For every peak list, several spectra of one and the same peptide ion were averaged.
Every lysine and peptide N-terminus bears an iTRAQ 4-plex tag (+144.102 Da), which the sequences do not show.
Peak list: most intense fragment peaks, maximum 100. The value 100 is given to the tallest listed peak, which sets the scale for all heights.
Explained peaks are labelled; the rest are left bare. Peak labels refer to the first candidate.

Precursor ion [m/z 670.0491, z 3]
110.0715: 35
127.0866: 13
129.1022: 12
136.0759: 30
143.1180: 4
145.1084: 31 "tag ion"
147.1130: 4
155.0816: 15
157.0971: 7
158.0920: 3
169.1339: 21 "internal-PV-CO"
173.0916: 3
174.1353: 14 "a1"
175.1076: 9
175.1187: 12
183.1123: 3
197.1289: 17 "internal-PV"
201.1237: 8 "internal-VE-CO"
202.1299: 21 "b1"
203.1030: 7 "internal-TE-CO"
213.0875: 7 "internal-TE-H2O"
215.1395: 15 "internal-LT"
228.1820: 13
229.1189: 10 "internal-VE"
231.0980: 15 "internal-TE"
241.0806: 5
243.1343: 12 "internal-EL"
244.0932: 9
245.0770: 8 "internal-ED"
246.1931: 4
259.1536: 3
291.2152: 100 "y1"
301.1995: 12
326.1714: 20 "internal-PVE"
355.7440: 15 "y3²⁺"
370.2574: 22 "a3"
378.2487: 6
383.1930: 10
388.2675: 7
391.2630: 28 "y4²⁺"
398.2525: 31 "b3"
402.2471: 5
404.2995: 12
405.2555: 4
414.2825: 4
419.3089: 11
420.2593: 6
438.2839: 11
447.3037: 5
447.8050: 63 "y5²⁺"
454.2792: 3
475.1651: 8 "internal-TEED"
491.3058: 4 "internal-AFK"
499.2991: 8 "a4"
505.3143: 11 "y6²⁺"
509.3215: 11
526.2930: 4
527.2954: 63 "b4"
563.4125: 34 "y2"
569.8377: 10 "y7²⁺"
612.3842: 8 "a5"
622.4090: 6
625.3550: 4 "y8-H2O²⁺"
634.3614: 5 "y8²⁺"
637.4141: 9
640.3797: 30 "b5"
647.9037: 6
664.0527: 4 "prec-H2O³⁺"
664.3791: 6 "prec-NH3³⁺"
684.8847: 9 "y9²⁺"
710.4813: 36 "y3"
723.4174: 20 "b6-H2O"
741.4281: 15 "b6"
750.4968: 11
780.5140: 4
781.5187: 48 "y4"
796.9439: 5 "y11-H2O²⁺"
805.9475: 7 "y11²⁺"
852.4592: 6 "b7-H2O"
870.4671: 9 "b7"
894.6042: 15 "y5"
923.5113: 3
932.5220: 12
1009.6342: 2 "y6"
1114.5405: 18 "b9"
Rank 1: GPVELTEEDIAFKK [99%]
Order not shown by the fragments: P2-V3

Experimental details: Origin (species): Plasmodium falciparum. The experiment used HCD for fragmentation.